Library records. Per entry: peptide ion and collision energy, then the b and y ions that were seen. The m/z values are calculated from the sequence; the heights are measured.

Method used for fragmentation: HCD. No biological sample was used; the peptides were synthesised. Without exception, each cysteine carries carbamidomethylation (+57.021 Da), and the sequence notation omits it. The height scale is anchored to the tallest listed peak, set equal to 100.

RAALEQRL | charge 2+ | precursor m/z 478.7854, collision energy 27
132.102	7	y(1)
228.146	4	b(2)
288.203	3	y(2)
299.183	6	b(3)
412.267	22	b(4)
413.238	49	b(7)++
416.262	100	y(3)
541.309	98	b(5)
545.304	5	y(4)
669.368	13	b(6)
729.425	8	y(6)
800.462	18	y(7)

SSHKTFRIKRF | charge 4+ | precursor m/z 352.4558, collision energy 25
175.071	3	b(2)
220.616	1	b(4)++
312.130	2	b(3)
323.199	3	y(7)+++
365.898	4	y(8)+++
411.584	51	y(9)+++
414.579	2	b(10)+++
433.772	14	y(6)++
440.225	2	b(4)
440.595	100	y(10)+++
484.295	28	y(7)++
548.343	33	y(8)++
563.366	2	y(4)
616.872	1	y(9)++

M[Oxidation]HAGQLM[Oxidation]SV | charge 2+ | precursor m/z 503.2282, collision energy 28
118.086	38	y(1)
205.118	100	y(2)
285.102	18	b(2)
327.655	12	b(6)++
352.154	13	y(3)
356.139	12	b(3)
401.173	22	b(7)++
444.689	17	b(8)++
541.219	45	b(5)
654.303	99	b(6)
801.338	50	b(7)

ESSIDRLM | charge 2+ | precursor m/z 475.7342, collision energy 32
150.058	13	y(1)
217.082	4	b(2)
263.142	4	y(2)
324.181	2	y(5)++
419.243	19	y(3)
534.270	100	y(4)
647.354	32	y(5)
688.326	2	b(6)
734.387	46	y(6)
801.410	2	b(7)
821.419	11	y(7)

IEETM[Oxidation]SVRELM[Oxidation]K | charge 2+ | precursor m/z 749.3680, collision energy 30
147.113	60	y(1)
243.134	100	b(2)
294.148	80	y(2)
372.177	40	b(3)
628.305	80	y(10)++
692.826	60	y(11)++
1025.512	40	y(8)
1204.588	40	b(10)

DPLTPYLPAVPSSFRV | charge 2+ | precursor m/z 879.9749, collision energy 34
213.087	40	b(2)
274.187	2	y(2)
326.171	86	b(3)
421.256	2	y(3)
427.219	91	b(4)
480.269	6	y(9)++
508.288	1	y(4)
524.271	2	b(5)
536.811	4	y(10)++
595.320	1	y(5)
666.869	3	y(12)++
687.335	4	b(6)
692.373	40	y(6)
717.393	1	y(13)++
791.441	4	y(7)
800.419	7	b(7)
862.478	6	y(8)
959.531	100	y(9)
1072.615	10	y(10)
1235.678	4	y(11)
1332.731	36	y(12)

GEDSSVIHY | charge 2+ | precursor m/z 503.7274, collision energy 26
182.081	4	y(1)
187.071	95	b(2)
302.098	26	b(3)
319.140	46	y(2)
353.182	2	y(6)++
389.130	7	b(4)
410.695	3	y(7)++
432.224	25	y(3)
475.217	2	y(8)++
476.162	2	b(5)
531.293	17	y(4)
575.231	1	b(6)
618.325	30	y(5)
705.357	35	y(6)
820.384	100	y(7)
825.374	2	b(8)

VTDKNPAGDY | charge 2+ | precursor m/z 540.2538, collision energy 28
182.081	85	y(1)
201.123	44	b(2)
297.108	32	y(2)
316.150	2	b(3)
328.174	6	b(6)++
354.130	13	y(3)
363.693	2	b(7)++
392.203	1	b(8)++
425.167	3	y(4)
444.245	10	b(4)
449.717	12	b(9)++
490.720	6	y(9)++
522.219	46	y(5)
558.288	36	b(5)
636.262	12	y(6)
655.341	3	b(6)
726.378	34	b(7)
764.357	14	y(7)
783.400	21	b(8)
879.384	100	y(8)
898.427	44	b(9)
980.432	75	y(9)

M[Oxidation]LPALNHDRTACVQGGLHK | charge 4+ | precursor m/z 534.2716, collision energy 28
147.113	3	y(1)
261.127	9	b(2)
284.172	2	y(2)
511.299	8	y(5)
531.595	1	y(14)+++
569.290	4	y(15)+++
583.293	1	b(10)++
592.969	5	y(16)+++
613.825	2	y(11)++
618.811	1	b(11)++
625.320	100	y(17)+++
639.357	3	y(6)
663.015	3	y(18)+++
671.338	3	y(12)++
698.827	2	b(12)++
739.868	3	y(13)++
796.889	4	y(14)++
853.431	4	y(15)++
888.950	2	y(16)++

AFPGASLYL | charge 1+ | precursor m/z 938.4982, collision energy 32
219.113	5	b(2)
295.165	11	y(2)
316.166	1	b(3)
373.187	10	b(4)
444.224	12	b(5)
495.281	1	y(4)
531.256	11	b(6)
644.340	13	b(7)
720.393	100	y(7)
807.404	5	b(8)
867.461	2	y(8)

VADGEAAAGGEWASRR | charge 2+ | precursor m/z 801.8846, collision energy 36
171.113	5	b(2)
175.119	17	y(1)
286.140	5	b(3)
459.731	1	y(8)++
495.249	3	y(9)++
530.768	7	y(10)++
543.241	3	b(6)
566.286	24	y(11)++
630.808	1	y(12)++
659.318	100	y(13)++
675.369	5	y(5)
716.832	12	y(14)++
752.350	7	y(15)++
918.454	4	y(8)
989.491	7	y(9)
1060.528	4	y(10)
1428.650	1	b(15)

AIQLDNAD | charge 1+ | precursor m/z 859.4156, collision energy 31
185.128	23	b(2)
205.082	2	y(2)
313.187	100	b(3)
319.125	5	y(3)
426.271	10	b(4)
434.152	2	y(4)
541.298	10	b(5)
547.236	7	y(5)
655.341	3	b(6)
675.294	3	y(6)
726.378	11	b(7)

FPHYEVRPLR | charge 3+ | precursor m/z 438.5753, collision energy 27
175.119	5	y(1)
245.128	11	b(2)
320.716	44	y(5)++
382.187	3	b(3)
466.769	52	y(7)++
535.299	100	y(8)++
583.825	44	y(9)++
674.293	3	b(5)

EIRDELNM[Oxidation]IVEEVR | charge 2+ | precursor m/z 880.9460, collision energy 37
175.119	58	y(1)
243.134	5	b(2)
274.187	100	y(2)
399.235	13	b(3)
403.230	26	y(3)
435.719	3	b(7)++
509.237	11	b(8)++
514.262	21	b(4)
532.273	13	y(4)
615.313	11	b(10)++
631.341	18	y(5)
643.305	16	b(5)
744.425	13	y(6)
756.389	13	b(6)
816.425	8	y(13)++
870.432	13	b(7)
1005.503	3	y(8)
1017.467	5	b(8)
1118.587	3	y(9)
1130.551	3	b(9)
1487.705	3	b(12)